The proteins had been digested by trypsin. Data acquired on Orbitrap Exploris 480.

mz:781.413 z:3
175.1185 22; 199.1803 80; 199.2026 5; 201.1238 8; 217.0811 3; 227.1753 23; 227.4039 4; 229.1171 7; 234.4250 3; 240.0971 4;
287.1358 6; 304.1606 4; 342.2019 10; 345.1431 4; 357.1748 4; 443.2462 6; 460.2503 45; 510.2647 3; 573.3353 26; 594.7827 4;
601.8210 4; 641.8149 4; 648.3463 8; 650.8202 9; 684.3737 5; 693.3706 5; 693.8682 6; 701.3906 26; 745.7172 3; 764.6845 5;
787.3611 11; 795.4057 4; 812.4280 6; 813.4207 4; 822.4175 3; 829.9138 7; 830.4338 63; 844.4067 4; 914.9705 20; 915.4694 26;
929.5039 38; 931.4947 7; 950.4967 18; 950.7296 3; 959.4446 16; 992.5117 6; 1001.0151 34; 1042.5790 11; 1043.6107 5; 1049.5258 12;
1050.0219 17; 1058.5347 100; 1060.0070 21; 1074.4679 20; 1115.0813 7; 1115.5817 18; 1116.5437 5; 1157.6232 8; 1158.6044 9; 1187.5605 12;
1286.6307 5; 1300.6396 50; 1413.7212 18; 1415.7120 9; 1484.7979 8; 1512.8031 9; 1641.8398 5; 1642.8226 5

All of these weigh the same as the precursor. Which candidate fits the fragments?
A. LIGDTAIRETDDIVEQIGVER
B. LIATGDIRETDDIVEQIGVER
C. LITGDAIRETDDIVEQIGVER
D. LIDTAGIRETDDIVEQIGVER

Candidate D.

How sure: firm
Fragment matches: y1 = 175.1185, y2 = 304.1606, y4 = 460.2503, y5 = 573.3353, y6 = 701.3906, y7 = 830.4338, y8 = 929.5039, y9 = 1042.5790, y10 = 1157.6232, y14++ = 829.9138, y16++ = 914.9705, y17++ = 950.4967, y18++ = 1001.0151, y19++ = 1058.5347, y20++ = 1115.0813, b2 = 227.1753, b3 = 342.2019, b4 = 443.2462, b12 = 1300.6396, b12++ = 650.8202, b13 = 1413.7212, b14 = 1512.8031, b15 = 1641.8398, y2-NH3 = 287.1358, y6-NH3 = 684.3737, y7-H2O = 812.4280, y7-NH3 = 813.4207, y18-NH3++ = 992.5117, y19-H2O++ = 1049.5258, y19-NH3++ = 1050.0219, b12-H2O++ = 641.8149, a2 = 199.1803, a14 = 1484.7979, internal ID-CO = 201.1238, internal DT = 217.0811, internal ID = 229.1171, internal DTAG = 345.1431, internal VEQ = 357.1748, y16++ isotope = 915.4694, y20++ isotope = 1115.5817